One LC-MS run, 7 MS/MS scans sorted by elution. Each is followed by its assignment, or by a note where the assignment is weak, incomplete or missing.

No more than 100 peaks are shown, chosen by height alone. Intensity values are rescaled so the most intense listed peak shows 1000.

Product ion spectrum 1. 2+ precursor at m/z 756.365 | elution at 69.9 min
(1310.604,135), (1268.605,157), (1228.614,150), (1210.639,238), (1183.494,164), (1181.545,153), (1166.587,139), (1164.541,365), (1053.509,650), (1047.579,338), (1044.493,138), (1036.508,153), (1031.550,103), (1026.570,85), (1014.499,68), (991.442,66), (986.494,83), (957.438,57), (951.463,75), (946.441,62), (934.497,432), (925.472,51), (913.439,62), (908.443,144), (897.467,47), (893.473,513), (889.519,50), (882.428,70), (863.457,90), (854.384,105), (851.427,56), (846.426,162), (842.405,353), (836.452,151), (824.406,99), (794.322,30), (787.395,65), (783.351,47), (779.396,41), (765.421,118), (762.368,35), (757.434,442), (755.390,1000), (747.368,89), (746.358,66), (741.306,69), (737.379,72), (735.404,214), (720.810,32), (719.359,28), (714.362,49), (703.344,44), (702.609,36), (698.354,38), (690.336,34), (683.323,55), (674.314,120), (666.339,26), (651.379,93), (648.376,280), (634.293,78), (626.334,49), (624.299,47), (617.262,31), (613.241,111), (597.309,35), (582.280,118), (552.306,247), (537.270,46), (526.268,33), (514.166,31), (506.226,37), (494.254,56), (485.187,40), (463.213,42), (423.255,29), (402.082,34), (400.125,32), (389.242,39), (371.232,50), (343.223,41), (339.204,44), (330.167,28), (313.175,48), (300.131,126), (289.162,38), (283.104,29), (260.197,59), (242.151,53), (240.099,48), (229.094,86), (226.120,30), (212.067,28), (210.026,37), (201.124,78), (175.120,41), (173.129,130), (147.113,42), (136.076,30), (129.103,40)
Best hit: SLEQC(cam)GANVYELK picked at isotope +1 - 90%
PTMs: carbamidomethylation on C5 | Observed mass: 1510.715 Da (M+1 peak)
Ions assigned: 147.113 y1, 260.197 y2, 389.242 y3, 552.306 y4, 651.379 y5, 765.421 y6, 836.452 y7, 893.473 y8, 1053.509 y9, 1181.545 y10, 1310.604 y11, 201.124 b2, 330.167 b3, 129.103 y1-H2O, 371.232 y3-H2O, 1164.541 y10-NH3, 582.280 y10-H2O++, 703.344 y12-H2O++, 173.129 a2, 506.226 int(NVYE), 136.076 imm(Y)
Another precursor seems to contribute: NNAYLAQSPQLYK [z=2] - 229.094 b2, 300.131 b3, 648.376 y5, 735.404 y6, 934.497 y8, 1047.579 y9

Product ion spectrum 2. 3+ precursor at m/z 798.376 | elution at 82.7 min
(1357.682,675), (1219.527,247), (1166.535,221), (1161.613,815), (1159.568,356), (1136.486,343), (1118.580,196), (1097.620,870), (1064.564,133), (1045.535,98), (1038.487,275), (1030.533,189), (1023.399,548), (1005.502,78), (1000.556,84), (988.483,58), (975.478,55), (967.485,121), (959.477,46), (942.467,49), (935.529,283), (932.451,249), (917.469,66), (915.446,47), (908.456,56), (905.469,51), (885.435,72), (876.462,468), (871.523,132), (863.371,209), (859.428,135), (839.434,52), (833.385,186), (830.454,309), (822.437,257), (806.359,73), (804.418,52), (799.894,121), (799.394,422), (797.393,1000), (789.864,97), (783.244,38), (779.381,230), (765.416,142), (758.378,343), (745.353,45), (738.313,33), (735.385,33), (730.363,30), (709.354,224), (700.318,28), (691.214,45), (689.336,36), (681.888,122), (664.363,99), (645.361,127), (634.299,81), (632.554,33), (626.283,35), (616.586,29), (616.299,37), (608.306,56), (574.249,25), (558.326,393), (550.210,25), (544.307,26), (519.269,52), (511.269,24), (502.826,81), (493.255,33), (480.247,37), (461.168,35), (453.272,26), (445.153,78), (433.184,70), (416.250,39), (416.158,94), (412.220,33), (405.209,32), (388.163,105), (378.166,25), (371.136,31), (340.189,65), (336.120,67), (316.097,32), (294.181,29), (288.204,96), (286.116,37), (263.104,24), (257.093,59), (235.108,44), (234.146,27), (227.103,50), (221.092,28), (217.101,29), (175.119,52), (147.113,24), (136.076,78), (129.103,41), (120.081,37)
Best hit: not identified
Observed mass: 2392.106 Da
A peptide near this m/z would explain some peaks: GDYVDIVC(cam)DPSVQK [z=2] - 147.113 y1, 336.120 b3, 550.210 b5, 558.326 y5, 833.385 y7, 932.451 y8, 1045.535 y9

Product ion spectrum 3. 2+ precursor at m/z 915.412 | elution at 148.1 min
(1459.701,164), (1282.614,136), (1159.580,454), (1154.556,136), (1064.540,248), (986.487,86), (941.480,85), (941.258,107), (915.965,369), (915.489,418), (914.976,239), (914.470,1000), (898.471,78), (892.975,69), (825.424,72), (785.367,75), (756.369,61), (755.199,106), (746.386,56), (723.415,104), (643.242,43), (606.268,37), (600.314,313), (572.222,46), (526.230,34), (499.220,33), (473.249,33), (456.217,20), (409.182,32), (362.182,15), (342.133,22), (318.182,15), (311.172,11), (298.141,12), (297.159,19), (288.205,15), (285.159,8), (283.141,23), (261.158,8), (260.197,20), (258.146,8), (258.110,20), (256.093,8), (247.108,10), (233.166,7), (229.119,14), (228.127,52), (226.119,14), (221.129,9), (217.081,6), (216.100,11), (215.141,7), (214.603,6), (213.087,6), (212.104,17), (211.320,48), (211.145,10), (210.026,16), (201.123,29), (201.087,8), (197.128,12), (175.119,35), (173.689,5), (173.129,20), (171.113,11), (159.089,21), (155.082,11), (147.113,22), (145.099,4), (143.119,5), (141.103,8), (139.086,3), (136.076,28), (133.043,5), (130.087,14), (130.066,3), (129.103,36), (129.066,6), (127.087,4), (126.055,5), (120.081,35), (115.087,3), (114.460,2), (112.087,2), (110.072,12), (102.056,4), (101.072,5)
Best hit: no confident match
Observed mass: 1828.809 Da

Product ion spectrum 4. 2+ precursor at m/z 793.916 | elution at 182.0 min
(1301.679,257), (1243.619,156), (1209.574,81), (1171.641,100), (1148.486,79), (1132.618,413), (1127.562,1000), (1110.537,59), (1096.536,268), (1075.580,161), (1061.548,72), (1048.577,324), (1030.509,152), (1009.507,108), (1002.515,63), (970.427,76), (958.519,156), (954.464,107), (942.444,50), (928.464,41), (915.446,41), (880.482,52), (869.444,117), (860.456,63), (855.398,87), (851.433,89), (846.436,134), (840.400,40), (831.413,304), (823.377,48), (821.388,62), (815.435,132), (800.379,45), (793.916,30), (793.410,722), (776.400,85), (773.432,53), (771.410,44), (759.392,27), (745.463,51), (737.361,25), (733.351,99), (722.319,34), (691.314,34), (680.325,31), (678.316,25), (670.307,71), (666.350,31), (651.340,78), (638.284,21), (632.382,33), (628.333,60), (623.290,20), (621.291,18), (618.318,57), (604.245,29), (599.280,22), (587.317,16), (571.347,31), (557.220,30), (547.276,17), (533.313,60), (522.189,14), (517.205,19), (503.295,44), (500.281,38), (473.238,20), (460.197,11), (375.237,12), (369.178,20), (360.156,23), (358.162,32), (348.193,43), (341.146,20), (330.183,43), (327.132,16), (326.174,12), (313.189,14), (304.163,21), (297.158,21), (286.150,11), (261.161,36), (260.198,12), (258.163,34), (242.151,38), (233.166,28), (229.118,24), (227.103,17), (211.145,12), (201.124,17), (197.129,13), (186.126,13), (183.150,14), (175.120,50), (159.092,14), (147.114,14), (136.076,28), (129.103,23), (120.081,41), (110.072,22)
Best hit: WVPENSEIVWSIK - 85%
PTMs: none | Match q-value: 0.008 | Observed mass: 1585.817 Da
Ions assigned: 147.114 y1, 260.198 y2, 533.313 y4, 632.382 y5, 745.463 y6, 1075.580 y9, 1301.679 y11, 651.340 y11++, 129.103 y1-H2O, 258.163 a2, 793.916 parent++, 159.092 imm(W)

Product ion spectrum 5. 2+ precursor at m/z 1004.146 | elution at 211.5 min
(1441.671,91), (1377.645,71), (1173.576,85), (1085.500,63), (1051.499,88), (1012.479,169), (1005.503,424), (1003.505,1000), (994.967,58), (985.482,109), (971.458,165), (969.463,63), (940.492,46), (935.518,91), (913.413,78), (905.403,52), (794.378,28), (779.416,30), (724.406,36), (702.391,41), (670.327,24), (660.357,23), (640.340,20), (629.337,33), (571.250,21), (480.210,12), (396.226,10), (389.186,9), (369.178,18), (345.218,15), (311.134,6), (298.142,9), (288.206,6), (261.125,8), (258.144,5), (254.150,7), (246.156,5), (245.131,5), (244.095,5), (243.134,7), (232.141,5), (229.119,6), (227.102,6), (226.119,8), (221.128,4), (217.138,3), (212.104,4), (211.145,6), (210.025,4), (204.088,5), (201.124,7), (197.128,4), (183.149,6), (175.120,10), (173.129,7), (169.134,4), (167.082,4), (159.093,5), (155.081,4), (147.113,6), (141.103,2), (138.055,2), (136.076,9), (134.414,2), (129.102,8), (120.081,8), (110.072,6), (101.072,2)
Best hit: not identified
Observed mass: 2006.277 Da

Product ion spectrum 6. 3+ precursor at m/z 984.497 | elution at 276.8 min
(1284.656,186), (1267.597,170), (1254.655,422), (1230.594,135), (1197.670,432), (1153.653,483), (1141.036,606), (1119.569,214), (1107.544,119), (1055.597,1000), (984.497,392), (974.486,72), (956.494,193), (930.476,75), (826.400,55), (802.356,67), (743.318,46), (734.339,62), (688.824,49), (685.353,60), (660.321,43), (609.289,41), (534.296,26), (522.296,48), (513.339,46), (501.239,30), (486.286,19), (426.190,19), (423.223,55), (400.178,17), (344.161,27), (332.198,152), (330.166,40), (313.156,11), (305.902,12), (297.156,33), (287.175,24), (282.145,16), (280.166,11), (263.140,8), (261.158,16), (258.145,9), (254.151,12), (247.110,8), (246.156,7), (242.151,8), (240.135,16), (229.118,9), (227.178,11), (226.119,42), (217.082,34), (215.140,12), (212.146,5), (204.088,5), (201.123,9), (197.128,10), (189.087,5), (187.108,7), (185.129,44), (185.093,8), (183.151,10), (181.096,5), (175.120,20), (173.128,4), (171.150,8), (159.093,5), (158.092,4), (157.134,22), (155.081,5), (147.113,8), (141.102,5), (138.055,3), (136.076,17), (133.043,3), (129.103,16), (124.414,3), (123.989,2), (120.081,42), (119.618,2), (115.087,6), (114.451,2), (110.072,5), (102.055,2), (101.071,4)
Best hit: unidentified
Observed mass: 2950.469 Da

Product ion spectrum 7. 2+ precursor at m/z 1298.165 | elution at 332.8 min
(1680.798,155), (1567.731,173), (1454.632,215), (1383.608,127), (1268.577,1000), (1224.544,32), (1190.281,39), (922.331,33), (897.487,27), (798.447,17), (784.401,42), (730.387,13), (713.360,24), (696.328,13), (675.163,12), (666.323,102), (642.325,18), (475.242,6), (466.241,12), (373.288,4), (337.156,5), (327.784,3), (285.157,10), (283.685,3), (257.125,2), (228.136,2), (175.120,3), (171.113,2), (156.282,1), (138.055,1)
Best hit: no reliable match
Observed mass: 2594.315 Da
A peptide near this m/z would explain some peaks: GLNIFNAALLLADPSTTTDAEYQR [z=2] - 171.113 b2, 175.120 y1, 285.157 b3, 466.241 y3, 666.323 y5, 730.387 b7, 1268.577 y11, 1383.608 y12, 1454.632 y13, 1567.731 y14, 1680.798 y15

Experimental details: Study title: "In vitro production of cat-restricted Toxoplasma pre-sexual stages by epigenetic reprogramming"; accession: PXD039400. The study's record names Homo sapiens and Toxoplasma gondii RH. Digestion of the proteins employed trypsin. The data come from Q Exactive HF.